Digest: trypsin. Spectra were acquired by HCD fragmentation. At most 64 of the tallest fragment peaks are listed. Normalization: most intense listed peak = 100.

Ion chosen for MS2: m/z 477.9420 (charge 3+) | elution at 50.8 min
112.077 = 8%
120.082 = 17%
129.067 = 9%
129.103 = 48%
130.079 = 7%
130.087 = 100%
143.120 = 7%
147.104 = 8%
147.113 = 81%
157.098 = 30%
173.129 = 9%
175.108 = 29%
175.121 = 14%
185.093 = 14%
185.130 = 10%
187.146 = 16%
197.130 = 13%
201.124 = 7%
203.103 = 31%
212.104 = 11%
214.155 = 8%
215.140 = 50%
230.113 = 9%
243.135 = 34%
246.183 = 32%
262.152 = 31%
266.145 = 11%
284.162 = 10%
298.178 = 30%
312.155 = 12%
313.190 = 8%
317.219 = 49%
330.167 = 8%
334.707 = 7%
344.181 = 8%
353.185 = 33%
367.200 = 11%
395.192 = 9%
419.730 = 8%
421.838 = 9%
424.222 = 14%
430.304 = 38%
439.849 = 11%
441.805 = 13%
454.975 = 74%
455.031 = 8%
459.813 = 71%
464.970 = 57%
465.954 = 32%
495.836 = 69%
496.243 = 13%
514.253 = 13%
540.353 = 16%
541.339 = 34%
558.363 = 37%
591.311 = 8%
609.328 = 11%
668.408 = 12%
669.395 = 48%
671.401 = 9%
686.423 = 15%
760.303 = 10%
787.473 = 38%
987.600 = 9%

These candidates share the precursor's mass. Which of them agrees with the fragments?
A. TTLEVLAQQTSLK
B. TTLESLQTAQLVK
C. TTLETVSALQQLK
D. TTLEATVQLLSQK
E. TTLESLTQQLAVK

E - TTLESLTQQLAVK. Looking at matched b and y ions, we get 3 for A, 6 for B, 4 for C, 3 for D and 8 for E.

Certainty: very strong, 99%
Fragment assignments: 130.087: y1-NH3, 147.113: y1, 317.219: y3, 129.103: y1-H2O, 669.395: y6-NH3, 430.304: y4, 787.473: y7, 558.363: y5, 541.339: y5-NH3, 246.183: y2, 203.103: b2, 298.178: b3-H2O, 175.108: a2, 686.423: y6, 185.093: b2-H2O, 514.253: b5-H2O, 312.155: LES-H2O internal, 344.181: TLE internal, 330.167: LES internal, 313.190: QLA internal